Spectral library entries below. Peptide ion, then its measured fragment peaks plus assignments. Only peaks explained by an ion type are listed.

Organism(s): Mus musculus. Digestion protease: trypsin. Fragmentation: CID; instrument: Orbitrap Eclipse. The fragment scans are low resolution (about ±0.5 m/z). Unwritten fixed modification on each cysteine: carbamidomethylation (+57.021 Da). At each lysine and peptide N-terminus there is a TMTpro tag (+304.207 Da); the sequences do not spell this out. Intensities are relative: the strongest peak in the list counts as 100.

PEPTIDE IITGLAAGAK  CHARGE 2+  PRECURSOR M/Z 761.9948
390.40 [22] = a1
418.33 [71] = b1
451.32 [81] = y1
522.31 [22] = y2
531.39 [40] = b2
579.45 [50] = y3
632.52 [42] = b3
721.36 [49] = y5
753.04 [47] = precursor-18(2+)
873.52 [32] = b6
891.56 [59] = y7
944.63 [43] = b7
992.72 [52] = y8
1001.72 [26] = b8
1072.81 [45] = b9
1105.74 [100] = y9
Probability correct: 99%